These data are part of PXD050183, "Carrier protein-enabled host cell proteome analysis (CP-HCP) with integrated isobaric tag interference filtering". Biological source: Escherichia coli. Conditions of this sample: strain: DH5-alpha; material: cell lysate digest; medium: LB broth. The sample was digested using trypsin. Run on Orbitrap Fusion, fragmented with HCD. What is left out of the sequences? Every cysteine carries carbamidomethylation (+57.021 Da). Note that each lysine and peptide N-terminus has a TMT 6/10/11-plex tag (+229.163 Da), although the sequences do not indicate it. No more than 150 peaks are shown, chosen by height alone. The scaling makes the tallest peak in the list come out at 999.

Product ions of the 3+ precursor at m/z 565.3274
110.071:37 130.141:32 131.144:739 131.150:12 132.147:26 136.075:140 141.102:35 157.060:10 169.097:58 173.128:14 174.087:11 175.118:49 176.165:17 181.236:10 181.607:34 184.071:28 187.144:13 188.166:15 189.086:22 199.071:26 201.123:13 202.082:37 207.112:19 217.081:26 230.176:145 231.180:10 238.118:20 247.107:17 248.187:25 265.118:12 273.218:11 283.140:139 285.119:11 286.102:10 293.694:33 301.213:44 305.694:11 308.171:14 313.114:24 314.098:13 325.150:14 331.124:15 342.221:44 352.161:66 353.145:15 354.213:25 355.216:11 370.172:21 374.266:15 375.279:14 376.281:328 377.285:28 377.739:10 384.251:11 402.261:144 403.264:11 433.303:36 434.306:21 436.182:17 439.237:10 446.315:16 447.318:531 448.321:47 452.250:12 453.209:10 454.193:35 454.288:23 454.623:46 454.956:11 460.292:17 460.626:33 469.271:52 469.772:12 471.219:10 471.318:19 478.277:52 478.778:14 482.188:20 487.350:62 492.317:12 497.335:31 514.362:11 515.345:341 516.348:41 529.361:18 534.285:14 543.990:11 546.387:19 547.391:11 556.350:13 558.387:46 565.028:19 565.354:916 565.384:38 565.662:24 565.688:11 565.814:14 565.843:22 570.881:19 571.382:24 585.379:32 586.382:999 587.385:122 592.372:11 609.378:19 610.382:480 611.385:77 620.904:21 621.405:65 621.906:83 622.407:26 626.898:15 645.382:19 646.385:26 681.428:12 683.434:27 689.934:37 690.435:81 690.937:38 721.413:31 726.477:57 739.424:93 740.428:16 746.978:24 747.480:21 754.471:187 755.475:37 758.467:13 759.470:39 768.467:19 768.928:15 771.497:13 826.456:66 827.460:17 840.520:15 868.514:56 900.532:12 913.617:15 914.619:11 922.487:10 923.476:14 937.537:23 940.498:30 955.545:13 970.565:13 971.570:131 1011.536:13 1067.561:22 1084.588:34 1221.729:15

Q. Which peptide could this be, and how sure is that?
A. ATIAPANSEYAK
Confidence in the match: 99%

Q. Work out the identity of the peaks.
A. 130.14: tag reporter; 131.14: tag reporter; 131.15: tag reporter; 132.15: tag reporter iso1; 136.08: imm Y; 141.10: int. AP-CO; 169.10: int. AP; 174.09: int. NS-CO; 184.07: int. NS-H2O; 189.09: int. SE-CO; 199.07: int. SE-H2O; 202.08: int. NS; 217.08: int. SE; 273.22: a1; 283.14: int. PAN; 301.21: b1; 305.69: y3 2+; 331.12: int. NSE; 374.27: a2; 376.28: y1; 377.29: y1 iso1; 384.25: b2-H2O; 402.26: b2; 403.26: b2 iso1; 447.32: y2; 448.32: y2 iso1; 487.35: a3; 497.34: b3-H2O; 515.35: b3; 516.35: b3 iso1; 558.39: a4; 586.38: b4; 587.39: b4 iso1; 592.37: y3-H2O; 610.38: y3; 611.39: y3 iso1; 683.43: b5; 721.41: y4-H2O; 726.48: a6; 739.42: y4; 740.43: y4 iso1; 754.47: b6; 755.48: b6 iso1; 826.46: y5; 827.46: y5 iso1; 840.52: a7; 868.51: b7; 922.49: y6-H2O; 923.48: y6-NH3; 937.54: b8-H2O; 940.50: y6; 955.55: b8; 1011.54: y7; 1067.56: b9-NH3; 1084.59: b9

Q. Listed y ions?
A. y1, y2, y3, y4, y5, y6 and y7.